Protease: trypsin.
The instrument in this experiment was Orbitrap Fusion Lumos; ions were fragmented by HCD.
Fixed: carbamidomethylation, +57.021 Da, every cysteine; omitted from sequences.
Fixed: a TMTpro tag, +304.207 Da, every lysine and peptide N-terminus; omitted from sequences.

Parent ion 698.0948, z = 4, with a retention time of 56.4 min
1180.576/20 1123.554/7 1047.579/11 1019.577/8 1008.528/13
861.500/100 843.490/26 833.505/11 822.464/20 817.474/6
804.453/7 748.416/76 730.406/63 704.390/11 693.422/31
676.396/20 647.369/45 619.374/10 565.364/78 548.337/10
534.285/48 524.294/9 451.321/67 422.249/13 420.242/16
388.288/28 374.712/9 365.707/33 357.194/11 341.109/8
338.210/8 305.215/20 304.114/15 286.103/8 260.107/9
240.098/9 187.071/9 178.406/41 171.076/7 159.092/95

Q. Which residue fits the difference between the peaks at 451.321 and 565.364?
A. Between the peaks lies a gap of 114.043, matching asparagine (N), for which the residue mass is 114.043.

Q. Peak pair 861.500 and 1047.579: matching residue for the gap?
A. The separation is 186.079, consistent with tryptophan (W) at residue mass 186.079.

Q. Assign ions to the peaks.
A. y1 = 451.321, y2 = 565.364, y3 = 693.422, y4 = 822.464, y6 = 1008.528, y7 = 1123.554, y8 = 1180.576, b1 = 420.242, b2 = 534.285, b3 = 647.369, b4 = 748.416, b5 = 861.500, b6 = 1047.579, y2-NH3 = 548.337, y3-NH3 = 676.396, y4-H2O = 804.453, b4-H2O = 730.406, b5-H2O = 843.490, a3 = 619.374, a5 = 833.505, internal-GE = 187.071, internal-MQ = 260.107, internal-TSD-H2O = 286.103, internal-TSD = 304.114, imm. W = 159.092, intact tag = 305.215

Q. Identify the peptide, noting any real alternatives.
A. DNLTLWTSDMQGDGEEQNK 99%

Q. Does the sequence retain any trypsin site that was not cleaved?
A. Zero missed sites.

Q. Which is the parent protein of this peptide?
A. 14-3-3 protein epsilon (YWHAE, P62258), residues 226 to 244.